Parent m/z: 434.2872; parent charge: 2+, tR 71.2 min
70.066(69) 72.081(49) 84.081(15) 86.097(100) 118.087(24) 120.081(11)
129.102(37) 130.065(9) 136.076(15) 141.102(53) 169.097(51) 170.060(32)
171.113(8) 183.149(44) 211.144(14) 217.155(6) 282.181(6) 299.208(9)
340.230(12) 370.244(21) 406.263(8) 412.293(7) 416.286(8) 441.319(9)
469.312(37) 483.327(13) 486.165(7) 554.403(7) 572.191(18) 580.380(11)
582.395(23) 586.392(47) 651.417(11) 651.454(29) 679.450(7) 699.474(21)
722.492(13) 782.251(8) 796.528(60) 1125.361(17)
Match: APIGLKAVV
Confidence: 0.99
Chemical formula: C41H74N10O10
Error: +1.0 ppm
Explained intensity: 67%
Cleavages seen: 7 of 8
Source protein: Syntaxin-binding protein 1 (STXBP1, P61764)
Protein positions: 2-10
Species: Homo sapiens
Assigned peaks: {"70.066": "P immonium", "72.081": "V immonium", "84.081": "K-17 immonium", "86.097": "L/I immonium", "118.087": "y1", "141.102": "a2", "169.097": "b2", "171.113": "internal IG", "183.149": "internal PI-28", "211.144": "internal PI", "217.155": "y2", "282.181": "b3", "299.208": "internal GLK", "370.244": "internal GLKA", "412.293": "internal IGLK", "416.286": "y4", "580.380": "b6", "586.392": "y6", "651.417": "b7", "699.474": "y7", "796.528": "y8"}

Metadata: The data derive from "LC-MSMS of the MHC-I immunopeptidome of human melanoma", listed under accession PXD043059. Derived from Homo sapiens. Data were acquired on peptides that had not been treated with a protease. The peptides were measured on orbitrap.